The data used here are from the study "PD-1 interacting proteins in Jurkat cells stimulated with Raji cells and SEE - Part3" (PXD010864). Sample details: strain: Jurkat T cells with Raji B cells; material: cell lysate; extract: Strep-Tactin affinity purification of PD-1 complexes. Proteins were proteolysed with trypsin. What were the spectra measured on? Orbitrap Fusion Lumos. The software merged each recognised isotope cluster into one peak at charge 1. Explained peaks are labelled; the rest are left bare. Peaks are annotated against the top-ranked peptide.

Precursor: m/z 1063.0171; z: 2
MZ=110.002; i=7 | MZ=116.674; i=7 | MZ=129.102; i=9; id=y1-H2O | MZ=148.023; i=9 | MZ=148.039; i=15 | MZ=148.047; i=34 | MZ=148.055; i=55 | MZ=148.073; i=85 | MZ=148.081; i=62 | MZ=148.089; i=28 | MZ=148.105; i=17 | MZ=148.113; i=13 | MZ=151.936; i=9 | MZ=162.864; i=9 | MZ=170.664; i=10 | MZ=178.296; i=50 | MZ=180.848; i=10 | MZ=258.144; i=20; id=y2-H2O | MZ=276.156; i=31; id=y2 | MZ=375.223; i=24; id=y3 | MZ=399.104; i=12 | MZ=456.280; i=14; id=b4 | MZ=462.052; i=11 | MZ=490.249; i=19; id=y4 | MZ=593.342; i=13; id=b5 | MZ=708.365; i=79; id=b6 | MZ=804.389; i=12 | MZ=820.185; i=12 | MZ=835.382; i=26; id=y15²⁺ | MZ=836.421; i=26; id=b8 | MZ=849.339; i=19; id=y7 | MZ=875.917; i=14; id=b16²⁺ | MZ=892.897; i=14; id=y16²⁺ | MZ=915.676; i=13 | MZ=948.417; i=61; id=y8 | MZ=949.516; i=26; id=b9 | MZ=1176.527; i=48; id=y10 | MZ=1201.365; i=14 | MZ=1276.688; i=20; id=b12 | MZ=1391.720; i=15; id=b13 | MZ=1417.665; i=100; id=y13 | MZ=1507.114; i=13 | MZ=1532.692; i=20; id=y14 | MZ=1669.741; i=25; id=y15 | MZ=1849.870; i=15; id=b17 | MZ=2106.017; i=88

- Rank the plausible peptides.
  VKLDHDGAILDVDEDDVEK
Conf.: confident

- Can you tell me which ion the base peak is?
  Peak m/z 1417.665 -> y13: the last 13 residues (GAILDVDEDDVEK), charge 1+.

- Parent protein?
  Unconventional myosin-XVIIIa (MYO18A, Q92614), residues 380 to 398.